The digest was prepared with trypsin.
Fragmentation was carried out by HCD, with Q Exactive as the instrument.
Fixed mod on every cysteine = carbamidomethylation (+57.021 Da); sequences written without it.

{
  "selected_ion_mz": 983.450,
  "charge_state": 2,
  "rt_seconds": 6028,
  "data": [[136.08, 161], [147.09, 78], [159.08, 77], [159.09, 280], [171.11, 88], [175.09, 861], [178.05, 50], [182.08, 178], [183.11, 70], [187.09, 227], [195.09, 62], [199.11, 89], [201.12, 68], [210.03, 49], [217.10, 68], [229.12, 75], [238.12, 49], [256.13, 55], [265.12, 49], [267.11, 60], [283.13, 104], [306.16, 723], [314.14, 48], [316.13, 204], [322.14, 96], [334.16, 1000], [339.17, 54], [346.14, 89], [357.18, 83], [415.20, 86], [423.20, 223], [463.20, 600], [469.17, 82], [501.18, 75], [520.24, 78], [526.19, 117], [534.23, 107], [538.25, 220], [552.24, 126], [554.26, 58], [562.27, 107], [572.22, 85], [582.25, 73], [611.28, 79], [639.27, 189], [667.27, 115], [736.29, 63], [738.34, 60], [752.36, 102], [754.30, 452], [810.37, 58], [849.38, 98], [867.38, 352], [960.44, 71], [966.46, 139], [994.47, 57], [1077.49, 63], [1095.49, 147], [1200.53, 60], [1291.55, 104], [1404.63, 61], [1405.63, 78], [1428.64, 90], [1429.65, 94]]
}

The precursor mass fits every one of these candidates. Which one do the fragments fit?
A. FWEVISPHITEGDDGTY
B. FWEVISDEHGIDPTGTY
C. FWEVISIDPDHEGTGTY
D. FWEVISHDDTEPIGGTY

B = FWEVISDEHGIDPTGTY. The matched b and y ions number 8 for A, 12 for B, 8 for C and 8 for D.

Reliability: very high
Fragment assignments: 136.08 immonium Y, 159.08 TG internal, 159.09 immonium W, 171.11 GI internal, 182.08 y1, 183.11 IS-H2O internal, 195.09 HG internal, 199.11 PT internal, 201.12 IS internal, 229.12 EV internal, 238.12 PTG-H2O internal, 256.13 PTG internal, 265.12 y2-H2O, 267.11 EH internal, 283.13 y2, 306.16 a2, 314.14 DPT internal, 316.13 WE internal, 322.14 y3-H2O, 334.16 b2, 357.18 PTGT internal, 415.20 WEV internal, 423.20 HGID internal, 463.20 b3, 469.17 SDEH internal, 520.24 y5-H2O, 538.25 y5, 562.27 b4, 752.36 y14²⁺, 960.44 y9, 1200.53 b10, 1291.55 y12, 1404.63 y13, 1405.63 y13 iso1, 1428.64 b12, 1429.65 b12 iso1